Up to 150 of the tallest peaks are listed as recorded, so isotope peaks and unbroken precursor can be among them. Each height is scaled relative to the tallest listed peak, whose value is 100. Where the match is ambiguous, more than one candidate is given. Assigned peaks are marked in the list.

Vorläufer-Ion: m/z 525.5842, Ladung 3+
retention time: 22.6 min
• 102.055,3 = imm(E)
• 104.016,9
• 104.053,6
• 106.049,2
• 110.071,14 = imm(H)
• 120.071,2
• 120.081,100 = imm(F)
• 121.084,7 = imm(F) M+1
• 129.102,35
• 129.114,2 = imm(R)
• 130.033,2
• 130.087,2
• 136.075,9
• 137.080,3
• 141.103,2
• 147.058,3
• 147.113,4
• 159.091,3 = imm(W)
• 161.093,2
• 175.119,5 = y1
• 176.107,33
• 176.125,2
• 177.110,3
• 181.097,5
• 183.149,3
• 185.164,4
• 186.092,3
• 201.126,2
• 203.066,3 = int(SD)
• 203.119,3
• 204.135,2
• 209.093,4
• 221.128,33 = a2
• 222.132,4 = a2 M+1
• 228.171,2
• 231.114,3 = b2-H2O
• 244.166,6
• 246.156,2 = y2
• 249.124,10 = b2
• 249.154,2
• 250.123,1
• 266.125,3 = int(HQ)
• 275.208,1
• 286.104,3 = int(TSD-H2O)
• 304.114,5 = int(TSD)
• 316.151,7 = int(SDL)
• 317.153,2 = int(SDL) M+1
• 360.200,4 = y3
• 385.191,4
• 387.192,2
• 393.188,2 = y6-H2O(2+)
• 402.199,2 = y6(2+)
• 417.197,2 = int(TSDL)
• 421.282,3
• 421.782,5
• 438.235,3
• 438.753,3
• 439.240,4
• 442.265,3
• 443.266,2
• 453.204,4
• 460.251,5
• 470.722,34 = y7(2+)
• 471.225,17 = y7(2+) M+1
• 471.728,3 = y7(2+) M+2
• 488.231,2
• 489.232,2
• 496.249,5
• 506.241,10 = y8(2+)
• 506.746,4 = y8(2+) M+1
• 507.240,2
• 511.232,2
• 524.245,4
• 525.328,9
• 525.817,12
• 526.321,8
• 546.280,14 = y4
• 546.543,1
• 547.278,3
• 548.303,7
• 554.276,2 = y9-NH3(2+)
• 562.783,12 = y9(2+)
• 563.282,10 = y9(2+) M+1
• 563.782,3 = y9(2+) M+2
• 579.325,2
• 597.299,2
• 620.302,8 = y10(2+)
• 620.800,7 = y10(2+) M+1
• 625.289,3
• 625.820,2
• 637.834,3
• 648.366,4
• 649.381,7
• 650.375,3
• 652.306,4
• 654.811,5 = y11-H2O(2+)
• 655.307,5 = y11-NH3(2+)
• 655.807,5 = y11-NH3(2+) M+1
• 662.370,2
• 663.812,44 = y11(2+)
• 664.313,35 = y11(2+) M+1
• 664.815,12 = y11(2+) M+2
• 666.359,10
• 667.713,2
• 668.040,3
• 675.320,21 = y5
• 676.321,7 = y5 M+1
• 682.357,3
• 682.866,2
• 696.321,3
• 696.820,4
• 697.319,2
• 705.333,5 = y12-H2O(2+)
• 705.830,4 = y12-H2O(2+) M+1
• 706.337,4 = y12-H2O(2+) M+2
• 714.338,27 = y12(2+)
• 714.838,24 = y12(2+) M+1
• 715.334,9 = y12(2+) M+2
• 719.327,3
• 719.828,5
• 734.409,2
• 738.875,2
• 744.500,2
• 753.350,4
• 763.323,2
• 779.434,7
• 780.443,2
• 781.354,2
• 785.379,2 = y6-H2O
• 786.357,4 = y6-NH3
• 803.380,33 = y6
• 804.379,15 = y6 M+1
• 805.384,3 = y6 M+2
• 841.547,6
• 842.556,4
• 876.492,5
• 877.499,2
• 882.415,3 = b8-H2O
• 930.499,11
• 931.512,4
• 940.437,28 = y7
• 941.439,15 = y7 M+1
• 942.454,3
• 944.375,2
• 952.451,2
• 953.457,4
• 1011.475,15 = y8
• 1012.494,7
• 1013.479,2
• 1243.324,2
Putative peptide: FTSDLAHQEWNAR
Assignment confidence: 0.99
Mods: none
Formula: C69H99N21O22
Calculated monoisotopic mass: 1573.7274 Da
Error: +2.2 ppm
Intensity explained: 63%
Taxon: Akkermansia muciniphila

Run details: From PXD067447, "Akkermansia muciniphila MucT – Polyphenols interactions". The biological source of the sample is Akkermansia muciniphila ATCC BAA-835. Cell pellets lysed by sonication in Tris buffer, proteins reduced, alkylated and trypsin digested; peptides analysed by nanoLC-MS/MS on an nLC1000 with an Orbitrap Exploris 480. Sample conditions: strain: MucT (ATCC BAA-835); material: cells; medium: basal medium; treatment: vehicle control; time: 12 h. Protease for the digest: trypsin. Data were collected with HCD fragmentation on Orbitrap Exploris 480.